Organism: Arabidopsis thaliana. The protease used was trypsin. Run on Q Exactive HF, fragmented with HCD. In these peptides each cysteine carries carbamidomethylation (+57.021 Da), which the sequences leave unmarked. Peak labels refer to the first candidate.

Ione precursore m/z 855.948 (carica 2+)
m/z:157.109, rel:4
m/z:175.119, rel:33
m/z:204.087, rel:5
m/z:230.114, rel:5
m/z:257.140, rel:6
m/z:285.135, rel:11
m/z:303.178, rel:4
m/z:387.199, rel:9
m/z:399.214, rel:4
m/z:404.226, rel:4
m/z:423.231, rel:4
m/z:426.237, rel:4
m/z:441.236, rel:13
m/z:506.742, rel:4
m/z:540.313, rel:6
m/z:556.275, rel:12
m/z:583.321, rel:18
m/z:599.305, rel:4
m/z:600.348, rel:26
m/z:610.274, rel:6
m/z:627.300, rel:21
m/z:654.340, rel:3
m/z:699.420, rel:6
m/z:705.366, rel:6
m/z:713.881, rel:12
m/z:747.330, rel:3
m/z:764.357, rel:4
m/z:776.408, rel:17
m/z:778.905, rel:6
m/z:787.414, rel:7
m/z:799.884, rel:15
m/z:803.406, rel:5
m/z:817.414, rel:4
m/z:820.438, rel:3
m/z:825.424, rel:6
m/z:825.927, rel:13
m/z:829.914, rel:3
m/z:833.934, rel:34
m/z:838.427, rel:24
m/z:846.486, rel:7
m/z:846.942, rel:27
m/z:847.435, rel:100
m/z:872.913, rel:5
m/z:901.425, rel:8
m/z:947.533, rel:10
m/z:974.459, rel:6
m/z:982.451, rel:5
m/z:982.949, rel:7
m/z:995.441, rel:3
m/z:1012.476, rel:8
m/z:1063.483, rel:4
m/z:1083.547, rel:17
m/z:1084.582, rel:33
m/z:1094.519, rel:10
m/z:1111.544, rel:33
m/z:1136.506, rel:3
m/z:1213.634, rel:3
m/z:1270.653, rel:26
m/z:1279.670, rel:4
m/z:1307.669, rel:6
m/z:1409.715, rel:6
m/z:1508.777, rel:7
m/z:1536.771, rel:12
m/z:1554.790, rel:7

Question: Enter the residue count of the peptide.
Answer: Number of residues: 14.

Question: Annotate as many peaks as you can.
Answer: 175.119 [y1+], 303.178 [y2+], 404.226 [y3+], 600.348 [y5+], 699.420 [y6+], 846.486 [y7+], 947.533 [y8+], 1084.582 [y9+], 1213.634 [y10+], 1270.653 [y11+], 713.881 [y12++], 787.414 [y13++], 285.135 [b2+], 441.236 [b3+], 627.300 [b5+], 764.357 [b6+], 1012.476 [b8+], 506.742 [b8++], 1111.544 [b9+], 556.275 [b9++], 1307.669 [b11+], 654.340 [b11++], 1536.771 [b13+], 157.109 [y1-H2O+], 387.199 [y3-NH3+], 583.321 [y5-NH3+], 705.366 [y12-NH3++], 778.905 [y13-NH3++], 610.274 [b5-NH3+], 747.330 [b6-NH3+], 995.441 [b8-NH3+], 1094.519 [b9-NH3+], 257.140 [a2+], 599.305 [a5+], 1083.547 [a9+], 1279.670 [a11+], 1508.777 [a13+], 846.942 [precursor-H2O++], 847.435 [precursor-NH3++], 230.114 [TQ internal], 426.237 [PVTQ internal]

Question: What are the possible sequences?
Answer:
1) HFRGEHTFVPVTQR (99%)

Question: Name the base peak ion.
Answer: The peak at m/z 847.435 is precursor-NH3++: the whole peptide after loss of ammonia.

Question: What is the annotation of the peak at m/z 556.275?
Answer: The peak at m/z 556.275 comes from b9++, that is, the first 9 residues (HFRGEHTFV), charge 2+.

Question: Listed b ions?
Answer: b2, b3, b5, b6, b8, b9, b11 and b13.